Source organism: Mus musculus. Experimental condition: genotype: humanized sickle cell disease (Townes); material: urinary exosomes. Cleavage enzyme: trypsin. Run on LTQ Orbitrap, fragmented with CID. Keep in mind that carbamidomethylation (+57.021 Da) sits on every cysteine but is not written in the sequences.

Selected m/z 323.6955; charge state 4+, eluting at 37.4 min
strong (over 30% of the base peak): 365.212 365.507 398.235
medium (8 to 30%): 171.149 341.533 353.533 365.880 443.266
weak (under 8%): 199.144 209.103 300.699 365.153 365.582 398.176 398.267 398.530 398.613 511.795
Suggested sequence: VVAHGVEVAVRR, 0.90
Calculated mass: 1290.7521 Da | Bonds covered: 5 of 11 | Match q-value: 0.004 | Protein match: Mucin-2 (Fcgbp, E9Q9C6) | Measured neutral mass: 1290.753 Da
Fragment ions:
300.699 y5 2+
443.266 y8 2+ +GVE
511.795 y9 2+ +H
341.533 y9 3+
365.212 y10 3+ +A
398.235 y11 3+ +V
199.144 b2 +VV
171.149 a2
209.103 int. AH